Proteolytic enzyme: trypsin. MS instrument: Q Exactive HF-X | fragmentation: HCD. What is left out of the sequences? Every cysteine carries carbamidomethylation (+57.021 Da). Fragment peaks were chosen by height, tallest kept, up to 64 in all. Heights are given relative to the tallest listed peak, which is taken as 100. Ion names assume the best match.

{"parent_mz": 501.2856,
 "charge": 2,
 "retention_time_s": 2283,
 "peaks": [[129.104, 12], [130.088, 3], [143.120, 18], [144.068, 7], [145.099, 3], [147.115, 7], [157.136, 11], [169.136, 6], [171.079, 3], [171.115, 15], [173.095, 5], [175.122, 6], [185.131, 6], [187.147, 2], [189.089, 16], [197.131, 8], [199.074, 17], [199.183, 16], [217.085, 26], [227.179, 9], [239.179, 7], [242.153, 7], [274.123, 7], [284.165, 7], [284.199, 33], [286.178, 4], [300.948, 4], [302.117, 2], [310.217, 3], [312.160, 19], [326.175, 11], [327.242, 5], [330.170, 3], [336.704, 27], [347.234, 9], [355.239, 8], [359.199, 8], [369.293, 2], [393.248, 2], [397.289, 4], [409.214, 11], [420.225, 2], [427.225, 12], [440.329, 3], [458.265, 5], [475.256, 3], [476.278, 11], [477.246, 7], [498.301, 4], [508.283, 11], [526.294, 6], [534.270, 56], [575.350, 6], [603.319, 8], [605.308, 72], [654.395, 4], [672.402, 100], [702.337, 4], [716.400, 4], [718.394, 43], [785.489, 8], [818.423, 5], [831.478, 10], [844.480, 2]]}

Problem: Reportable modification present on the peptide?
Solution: No modification to report.

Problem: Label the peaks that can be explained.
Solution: y6 at 672.402, y6^2 at 336.704, b2 at 217.085, b3-H2O at 312.160, b2-H2O at 199.074, a2 at 189.089, b4 at 427.225, y1-H2O at 129.104, b4-H2O at 409.214, int. PVE at 326.175, b5-H2O at 508.283, y4 at 476.278, y3 at 347.234, y7 at 785.489, y1 at 147.115, y5 at 575.350, b5 at 526.294, y4-H2O at 458.265, y6-H2O at 654.395, a5 at 498.301, y1-NH3 at 130.088, int. IPV at 310.217, b3 at 330.170, y7^2 at 393.248

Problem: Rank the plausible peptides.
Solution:
- DTIPVETVK - 0.99
Apparently also in the isolation window: GIILAGGSGTR (2+), giving b2 at 171.115, y1 at 175.122, b3 at 284.199, b4 at 397.289, y4 at 420.225, y5 at 477.246, y6 at 534.270, y7 at 605.308, y8 at 718.394, y9 at 831.478